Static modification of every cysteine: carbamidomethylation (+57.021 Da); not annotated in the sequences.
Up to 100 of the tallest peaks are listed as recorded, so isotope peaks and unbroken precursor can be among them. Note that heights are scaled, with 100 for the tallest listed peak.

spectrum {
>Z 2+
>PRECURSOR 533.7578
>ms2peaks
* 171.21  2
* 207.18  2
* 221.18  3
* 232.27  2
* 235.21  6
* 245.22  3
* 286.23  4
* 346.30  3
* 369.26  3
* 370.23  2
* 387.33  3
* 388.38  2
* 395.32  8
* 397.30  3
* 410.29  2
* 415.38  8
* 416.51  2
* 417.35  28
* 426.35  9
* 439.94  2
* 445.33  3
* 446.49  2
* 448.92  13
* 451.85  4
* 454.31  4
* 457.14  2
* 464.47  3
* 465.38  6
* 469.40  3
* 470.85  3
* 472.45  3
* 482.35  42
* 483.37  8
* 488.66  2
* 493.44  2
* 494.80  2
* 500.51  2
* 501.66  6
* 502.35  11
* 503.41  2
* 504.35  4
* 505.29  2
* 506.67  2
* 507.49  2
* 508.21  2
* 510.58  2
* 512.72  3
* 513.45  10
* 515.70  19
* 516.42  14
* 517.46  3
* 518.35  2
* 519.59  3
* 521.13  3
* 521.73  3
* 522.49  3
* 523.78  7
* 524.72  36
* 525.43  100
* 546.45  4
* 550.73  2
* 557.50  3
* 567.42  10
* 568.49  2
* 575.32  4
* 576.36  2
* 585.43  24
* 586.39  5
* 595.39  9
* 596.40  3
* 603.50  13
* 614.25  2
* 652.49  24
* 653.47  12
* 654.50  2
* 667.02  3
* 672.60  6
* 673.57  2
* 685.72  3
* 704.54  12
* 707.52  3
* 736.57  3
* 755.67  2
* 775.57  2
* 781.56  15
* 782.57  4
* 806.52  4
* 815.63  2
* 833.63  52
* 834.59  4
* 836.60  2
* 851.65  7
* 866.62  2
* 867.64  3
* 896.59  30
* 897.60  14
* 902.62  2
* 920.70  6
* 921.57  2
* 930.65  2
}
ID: GLDEGISTM[Oxidation]K
Confidence: 0.99
Other contenders: none close
Modified residues: oxidation on M9 | Molecular formula: C43H75N11O18S | Protein: peptidylprolyl isomerase (SELMODRAFT_103854, D8RR83) | Organism: Selaginella moellendorffii | Stretches of unproven order: G1-L2, T8-K10
Peak labels:
y3	395.32
y4	482.35
y5	595.39
y6	652.49
y7	781.56
y8	896.59
y8(2+)	448.92
b2	171.21
b3	286.23
b4	415.38
b5	472.45
b6	585.43
b7	672.60
y4-17	465.38
b4-18	397.30
b5-18	454.31
b6-18	567.42
a4	387.33
precursor-18(2+)	524.72
b4+i	416.51
y4+i	483.37
b6-18+i	568.49
b6+i	586.39
y5+i	596.40
y6+i	653.47
b7+i	673.57
y7+i	782.57
y8+i	897.60

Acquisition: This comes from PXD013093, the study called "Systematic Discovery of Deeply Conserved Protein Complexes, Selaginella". Species of origin: Selaginella moellendorffii. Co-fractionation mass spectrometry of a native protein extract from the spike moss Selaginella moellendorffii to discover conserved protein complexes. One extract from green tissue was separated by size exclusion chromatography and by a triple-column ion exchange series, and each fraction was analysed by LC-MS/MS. Sample conditions: run type: fraction series; material: green tissue; extract: native protein extract, size exclusion chromatography; fraction: SEC fraction 30. Protease used: trypsin. Instrument | Orbitrap Fusion Lumos. Fragments were measured at unit resolution, so match them within 0.5 m/z.